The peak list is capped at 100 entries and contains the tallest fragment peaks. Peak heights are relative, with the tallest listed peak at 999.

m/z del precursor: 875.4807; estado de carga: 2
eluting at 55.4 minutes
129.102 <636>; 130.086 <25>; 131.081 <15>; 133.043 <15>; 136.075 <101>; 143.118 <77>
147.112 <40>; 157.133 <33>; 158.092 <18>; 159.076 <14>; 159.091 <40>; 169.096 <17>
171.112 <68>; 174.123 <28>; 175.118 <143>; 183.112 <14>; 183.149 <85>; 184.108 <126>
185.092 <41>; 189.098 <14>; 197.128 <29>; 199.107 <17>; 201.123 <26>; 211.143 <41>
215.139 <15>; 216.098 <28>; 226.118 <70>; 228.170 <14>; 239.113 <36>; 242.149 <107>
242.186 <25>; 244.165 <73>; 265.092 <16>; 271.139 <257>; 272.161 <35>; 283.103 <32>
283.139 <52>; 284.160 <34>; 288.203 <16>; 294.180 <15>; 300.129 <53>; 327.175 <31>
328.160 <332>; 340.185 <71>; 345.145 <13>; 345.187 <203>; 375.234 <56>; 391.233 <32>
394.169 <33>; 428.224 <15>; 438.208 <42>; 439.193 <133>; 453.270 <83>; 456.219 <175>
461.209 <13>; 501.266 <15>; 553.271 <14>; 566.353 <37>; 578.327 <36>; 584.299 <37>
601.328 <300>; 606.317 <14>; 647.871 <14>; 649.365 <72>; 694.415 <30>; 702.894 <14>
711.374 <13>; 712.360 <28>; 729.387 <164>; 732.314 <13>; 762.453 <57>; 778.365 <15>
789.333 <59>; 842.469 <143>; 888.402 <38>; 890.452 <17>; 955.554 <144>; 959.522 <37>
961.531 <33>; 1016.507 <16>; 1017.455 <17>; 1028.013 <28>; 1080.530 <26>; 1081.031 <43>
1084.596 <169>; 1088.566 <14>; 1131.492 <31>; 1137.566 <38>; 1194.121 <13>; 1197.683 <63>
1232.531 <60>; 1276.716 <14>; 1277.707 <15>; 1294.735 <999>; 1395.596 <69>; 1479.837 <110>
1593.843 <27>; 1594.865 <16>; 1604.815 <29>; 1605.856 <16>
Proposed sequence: [+57.0215]-VNGQPIELIQPESLR
Est. probability: 0.80
Labelled peaks:
- a1, 129.102
- y1-NH3, 158.092
- y1, 175.118
- int(SL-H2O), 183.112
- int(PI-CO), 183.149
- int(SL), 201.123
- int(PI), 211.143
- int(QP), 226.118
- int(IQ), 242.149
- b2, 271.139
- int(GQP), 283.139
- y2, 288.203
- int(NGQ), 300.129
- b3, 328.160
- int(PIE), 340.185
- y3, 375.234
- a4, 428.224
- b4-H2O, 438.208
- b4-NH3, 439.193
- int(PIEL), 453.270
- b4, 456.219
- b5, 553.271
- int(PIELI), 566.353
- y5-NH3, 584.299
- y5, 601.328
- y11^2+, 647.871
- int(PIELIQ), 694.415
- y12-H2O^2+, 702.894
- y6-H2O, 711.374
- y6-NH3, 712.360
- y6, 729.387
- b7-NH3, 778.365
- y7, 842.469
- y8, 955.554
- y9, 1084.596
- y10, 1197.683
- y11-H2O, 1276.716
- y11-NH3, 1277.707
- y11, 1294.735
- y14, 1593.843

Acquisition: The sample derives from Phaeodactylum tricornutum. Enzyme: trypsin. Instrument of acquisition: Q Exactive Plus.